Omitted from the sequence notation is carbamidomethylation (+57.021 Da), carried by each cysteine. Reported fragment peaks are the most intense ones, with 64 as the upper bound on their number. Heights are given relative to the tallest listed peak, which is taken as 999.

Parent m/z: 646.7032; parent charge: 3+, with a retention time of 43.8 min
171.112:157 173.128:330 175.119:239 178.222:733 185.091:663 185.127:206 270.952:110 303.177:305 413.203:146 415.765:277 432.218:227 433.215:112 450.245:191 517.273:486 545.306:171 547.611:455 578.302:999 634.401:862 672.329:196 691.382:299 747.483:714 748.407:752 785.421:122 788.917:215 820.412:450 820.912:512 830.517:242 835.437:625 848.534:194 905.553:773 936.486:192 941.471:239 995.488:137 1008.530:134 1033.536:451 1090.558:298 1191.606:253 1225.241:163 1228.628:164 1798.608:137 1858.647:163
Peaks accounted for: 175.119 y1 | 450.245 y4 | 578.302 y6 | 691.382 y7 | 748.407 y8 | 835.437 y9 | 936.486 y10 | 1033.536 y11 | 517.273 y11 2+ | 1090.558 y12 | 1191.606 y13 | 634.401 b6 | 747.483 b7 | 848.534 b8 | 905.553 b9 | 433.215 y4-NH3 | 830.517 b8-H2O | 415.765 b8-H2O 2+ | 171.112 internal VA | 185.127 internal AL
Likeliest peptide: PRPVALITGPTSGLGAGFAR - 99%
Modified residues: none; Calculated monoisotopic mass: 1937.0847 Da; Bonds covered: 11 of 19; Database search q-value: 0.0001; Taxon: Mycolicibacterium smegmatis; Observed mass: 1937.088 Da; Order not shown by the fragments: P1-L6, G15-A16, G17-A19

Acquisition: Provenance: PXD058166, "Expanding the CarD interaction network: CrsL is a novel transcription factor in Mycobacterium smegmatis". The sample comes from Mycolicibacterium smegmatis. Recorded for this sample: material: cells; genotype: ApeB-FLAG; treatment: anhydrotetracycline induction; dose: 10 ng/mL anhydrotetracycline; time: stationary phase (24 h); medium: Middlebrook 7H9 with 0.2% glycerol and 0.05% Tween 80; extract: anti-FLAG immunoprecipitation eluate. The proteins were cleaved with trypsin. Instrument: Orbitrap Fusion Lumos, HCD.